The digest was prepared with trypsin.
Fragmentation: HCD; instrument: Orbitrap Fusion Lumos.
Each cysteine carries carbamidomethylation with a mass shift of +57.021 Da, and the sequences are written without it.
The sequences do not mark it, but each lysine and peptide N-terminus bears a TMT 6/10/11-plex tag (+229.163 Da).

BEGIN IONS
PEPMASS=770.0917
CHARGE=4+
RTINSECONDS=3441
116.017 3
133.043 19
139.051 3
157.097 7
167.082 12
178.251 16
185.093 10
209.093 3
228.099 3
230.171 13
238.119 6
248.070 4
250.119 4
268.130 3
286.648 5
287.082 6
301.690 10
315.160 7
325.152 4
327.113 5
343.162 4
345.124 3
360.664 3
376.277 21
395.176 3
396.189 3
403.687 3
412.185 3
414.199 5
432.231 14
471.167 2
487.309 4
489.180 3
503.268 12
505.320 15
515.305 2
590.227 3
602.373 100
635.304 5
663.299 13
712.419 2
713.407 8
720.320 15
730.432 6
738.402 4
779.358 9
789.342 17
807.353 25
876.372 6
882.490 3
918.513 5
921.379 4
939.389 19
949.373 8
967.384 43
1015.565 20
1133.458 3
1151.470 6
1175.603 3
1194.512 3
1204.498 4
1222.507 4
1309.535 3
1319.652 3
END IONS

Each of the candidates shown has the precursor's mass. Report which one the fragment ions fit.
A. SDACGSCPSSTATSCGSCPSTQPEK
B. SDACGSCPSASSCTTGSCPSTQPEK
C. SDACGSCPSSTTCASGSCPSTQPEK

B, SDACGSCPSASSCTTGSCPSTQPEK.

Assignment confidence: secure, 99%
Peaks accounted for:
m/z 133.043: immonium C(cam)
m/z 157.097: PS-CO internal
m/z 167.082: PS-H2O internal
m/z 185.093: PS internal
m/z 230.171: intact tag
m/z 248.070: SC internal
m/z 301.690: y3^2
m/z 327.113: SCP-H2O internal
m/z 343.162: PSAS internal
m/z 345.124: SCP internal
m/z 376.277: y1
m/z 414.199: PSTQ internal
m/z 432.231: b2
m/z 487.309: y2-H2O
m/z 503.268: b3
m/z 505.320: y2
m/z 590.227: PSASSC internal
m/z 602.373: y3
m/z 635.304: a4
m/z 663.299: b4
m/z 712.419: y4-H2O
m/z 713.407: y4-NH3
m/z 720.320: b5
m/z 730.432: y4
m/z 779.358: a6
m/z 789.342: b6-H2O
m/z 807.353: b6
m/z 918.513: y6
m/z 939.389: a7
m/z 949.373: b7-H2O
m/z 967.384: b7
m/z 1015.565: y7
m/z 1133.458: b9-H2O
m/z 1151.470: b9
m/z 1175.603: y8
m/z 1194.512: a10
m/z 1204.498: b10-H2O
m/z 1222.507: b10
m/z 1309.535: b11
m/z 1319.652: y10